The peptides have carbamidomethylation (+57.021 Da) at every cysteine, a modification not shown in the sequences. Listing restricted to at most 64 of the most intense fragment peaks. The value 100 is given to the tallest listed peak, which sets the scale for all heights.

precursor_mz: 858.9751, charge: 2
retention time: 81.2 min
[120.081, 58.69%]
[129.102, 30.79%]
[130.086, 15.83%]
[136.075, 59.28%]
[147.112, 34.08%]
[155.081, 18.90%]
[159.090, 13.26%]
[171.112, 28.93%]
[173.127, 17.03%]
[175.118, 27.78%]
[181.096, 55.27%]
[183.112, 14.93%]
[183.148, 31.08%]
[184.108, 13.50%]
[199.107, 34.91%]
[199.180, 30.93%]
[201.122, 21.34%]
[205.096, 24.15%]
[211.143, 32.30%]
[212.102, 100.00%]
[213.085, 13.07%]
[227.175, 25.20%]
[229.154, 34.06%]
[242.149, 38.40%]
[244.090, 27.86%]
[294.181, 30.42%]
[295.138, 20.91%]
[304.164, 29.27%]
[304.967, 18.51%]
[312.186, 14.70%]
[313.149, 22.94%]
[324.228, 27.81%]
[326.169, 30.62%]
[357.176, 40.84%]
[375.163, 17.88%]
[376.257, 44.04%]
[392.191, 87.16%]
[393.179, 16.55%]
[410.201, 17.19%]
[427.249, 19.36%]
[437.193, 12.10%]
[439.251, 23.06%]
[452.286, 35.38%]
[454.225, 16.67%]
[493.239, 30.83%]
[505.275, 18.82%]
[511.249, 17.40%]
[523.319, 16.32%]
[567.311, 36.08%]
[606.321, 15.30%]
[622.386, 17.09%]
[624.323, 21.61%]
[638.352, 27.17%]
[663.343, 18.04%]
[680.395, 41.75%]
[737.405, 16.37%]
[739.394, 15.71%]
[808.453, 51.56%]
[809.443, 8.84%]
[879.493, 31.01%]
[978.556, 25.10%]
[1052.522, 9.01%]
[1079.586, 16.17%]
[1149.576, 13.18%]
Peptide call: IQDPLLQAVTPNPTLP
Assignment confidence: very strong, 99%
PTMs: none
Calculated mass: 1715.9458 Da
Intensity explained: 36%
Cleavages seen: 11 of 15
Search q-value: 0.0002
Source protein: tRNA (guanine-N(7)-)-methyltransferase (Mettl1, Q9Z120)
Location: 253-268
Taxon: Mus musculus
Order not fixed by the main ion series: I1-Q2, P11-N12, P13-T14, L15-P16
Ions assigned:
[120.081, 58.69%] = ?
[129.102, 30.79%] = ?
[130.086, 15.83%] = ?
[136.075, 59.28%] = ?
[147.112, 34.08%] = ?
[155.081, 18.90%] = ?
[159.090, 13.26%] = ?
[171.112, 28.93%] = ?
[173.127, 17.03%] = ?
[175.118, 27.78%] = ?
[181.096, 55.27%] = ?
[183.112, 14.93%] = ?
[183.148, 31.08%] = ?
[184.108, 13.50%] = ?
[199.107, 34.91%] = ?
[199.180, 30.93%] = ?
[201.122, 21.34%] = ?
[205.096, 24.15%] = ?
[211.143, 32.30%] = y2-18
[212.102, 100.00%] = ?
[213.085, 13.07%] = ?
[227.175, 25.20%] = ?
[229.154, 34.06%] = y2
[242.149, 38.40%] = b2
[244.090, 27.86%] = ?
[294.181, 30.42%] = ?
[295.138, 20.91%] = int(TPN-18)
[304.164, 29.27%] = ?
[304.967, 18.51%] = ?
[312.186, 14.70%] = y3-18
[313.149, 22.94%] = int(TPN)
[324.228, 27.81%] = int(PLL)
[326.169, 30.62%] = int(DPL)
[357.176, 40.84%] = b3
[375.163, 17.88%] = ?
[376.257, 44.04%] = ?
[392.191, 87.16%] = ?
[393.179, 16.55%] = ?
[410.201, 17.19%] = int(TPNP)
[427.249, 19.36%] = y4
[437.193, 12.10%] = ?
[439.251, 23.06%] = int(DPLL)
[452.286, 35.38%] = int(PLLQ)
[454.225, 16.67%] = b4
[493.239, 30.83%] = ?
[505.275, 18.82%] = ?
[511.249, 17.40%] = ?
[523.319, 16.32%] = int(PLLQA)
[567.311, 36.08%] = b5
[606.321, 15.30%] = ?
[622.386, 17.09%] = int(PLLQAV)
[624.323, 21.61%] = ?
[638.352, 27.17%] = y6
[663.343, 18.04%] = ?
[680.395, 41.75%] = b6
[737.405, 16.37%] = ?
[739.394, 15.71%] = y7
[808.453, 51.56%] = b7
[809.443, 8.84%] = ?
[879.493, 31.01%] = b8
[978.556, 25.10%] = b9
[1052.522, 9.01%] = ?
[1079.586, 16.17%] = ?
[1149.576, 13.18%] = ?

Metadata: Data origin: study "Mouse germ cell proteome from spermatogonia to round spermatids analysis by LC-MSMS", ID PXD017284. Origin (species): Mus musculus. Sample conditions: material: male germ cells; fraction: fraction 3. Proteins were cut into peptides with trypsin. Instrument and fragmentation method: Q Exactive HF, HCD.